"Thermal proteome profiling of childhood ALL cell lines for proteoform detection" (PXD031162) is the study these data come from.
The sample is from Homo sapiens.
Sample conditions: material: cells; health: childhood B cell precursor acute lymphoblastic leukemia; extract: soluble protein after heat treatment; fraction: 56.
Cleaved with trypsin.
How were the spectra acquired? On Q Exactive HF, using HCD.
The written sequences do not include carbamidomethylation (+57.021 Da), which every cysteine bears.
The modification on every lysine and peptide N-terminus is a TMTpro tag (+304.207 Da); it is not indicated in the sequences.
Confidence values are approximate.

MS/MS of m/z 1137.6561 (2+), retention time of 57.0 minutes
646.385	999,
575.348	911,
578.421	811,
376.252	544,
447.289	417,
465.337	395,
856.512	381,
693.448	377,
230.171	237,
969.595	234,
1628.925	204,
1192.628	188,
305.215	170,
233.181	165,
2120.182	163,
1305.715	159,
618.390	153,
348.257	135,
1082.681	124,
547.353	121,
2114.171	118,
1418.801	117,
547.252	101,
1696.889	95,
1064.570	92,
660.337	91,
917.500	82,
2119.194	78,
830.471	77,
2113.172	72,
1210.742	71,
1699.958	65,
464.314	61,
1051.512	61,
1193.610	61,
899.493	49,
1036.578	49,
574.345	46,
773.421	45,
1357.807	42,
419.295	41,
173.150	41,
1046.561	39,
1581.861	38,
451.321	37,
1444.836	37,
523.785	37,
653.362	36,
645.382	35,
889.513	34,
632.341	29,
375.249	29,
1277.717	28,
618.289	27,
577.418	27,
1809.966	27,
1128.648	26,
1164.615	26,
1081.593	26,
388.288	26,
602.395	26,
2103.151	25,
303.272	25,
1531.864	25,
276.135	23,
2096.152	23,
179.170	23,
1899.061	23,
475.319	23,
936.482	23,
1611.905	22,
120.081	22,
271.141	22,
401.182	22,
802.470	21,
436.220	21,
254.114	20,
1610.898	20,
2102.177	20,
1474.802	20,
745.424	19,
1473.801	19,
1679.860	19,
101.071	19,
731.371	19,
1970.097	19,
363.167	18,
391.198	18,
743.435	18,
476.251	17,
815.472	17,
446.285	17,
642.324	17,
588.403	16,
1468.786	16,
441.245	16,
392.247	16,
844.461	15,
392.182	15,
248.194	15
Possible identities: unknown